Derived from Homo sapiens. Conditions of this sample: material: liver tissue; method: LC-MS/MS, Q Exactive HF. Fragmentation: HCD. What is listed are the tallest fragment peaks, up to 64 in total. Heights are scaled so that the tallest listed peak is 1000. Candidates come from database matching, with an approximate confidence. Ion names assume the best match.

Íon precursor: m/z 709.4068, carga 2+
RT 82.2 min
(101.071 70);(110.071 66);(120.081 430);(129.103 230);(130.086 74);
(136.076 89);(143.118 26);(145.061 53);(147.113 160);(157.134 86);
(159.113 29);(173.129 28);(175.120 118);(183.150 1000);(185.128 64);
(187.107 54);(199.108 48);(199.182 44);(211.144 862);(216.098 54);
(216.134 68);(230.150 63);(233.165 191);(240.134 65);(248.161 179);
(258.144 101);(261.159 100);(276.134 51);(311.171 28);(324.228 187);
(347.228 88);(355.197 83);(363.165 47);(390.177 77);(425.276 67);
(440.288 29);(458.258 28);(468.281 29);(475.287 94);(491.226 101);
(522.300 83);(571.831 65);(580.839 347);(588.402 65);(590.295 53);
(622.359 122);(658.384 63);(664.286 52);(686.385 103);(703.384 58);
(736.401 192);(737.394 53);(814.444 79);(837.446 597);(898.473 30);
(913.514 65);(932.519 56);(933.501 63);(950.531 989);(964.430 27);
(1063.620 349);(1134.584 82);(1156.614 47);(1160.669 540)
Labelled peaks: 147.113: y1 +K; 248.161: y2 +T; 347.228: y3 +V; 475.287: y4 +Q; 622.359: y5 +F; 736.401: y6 +N; 837.446: y7 +T; 950.531: y8 +L; 1063.620: y9 +L; 1160.669: y10 +P; 580.839: y10++; 145.061: b2 +SG; 258.144: b3 +I; 355.197: b4 +P; 468.281: b5 +L; 129.103: y1-H2O; 130.086: y1-NH3; 458.258: y4-NH3; 932.519: y8-H2O; 933.501: y8-NH3; 571.831: y10-H2O++; 240.134: b3-H2O; 230.150: a3; 440.288: a5; 183.150: int. IP-CO; 211.144: int. IP; 216.098: int. TN; 276.134: int. FQ; 324.228: int. IPL; 363.165: int. TNF; 390.177: int. NFQ; 425.276: int. PLLT; 491.226: int. TNFQ; 686.385: int. PLLTNF; 101.071: immonium Q; 120.081: immonium F
Ranking:
* SGIPLLTNFQVTK 99%
Chemical formula: C65H108N16O19
Monoisotopic mass: 1416.7977 Da
Precursor mass error: +1.0 ppm
Intensity explained: 81%
Source protein: Carbamoyl-phosphate synthase [ammonia], mitochondrial (CPS1, P31327)
Order taken from the database: S1-G2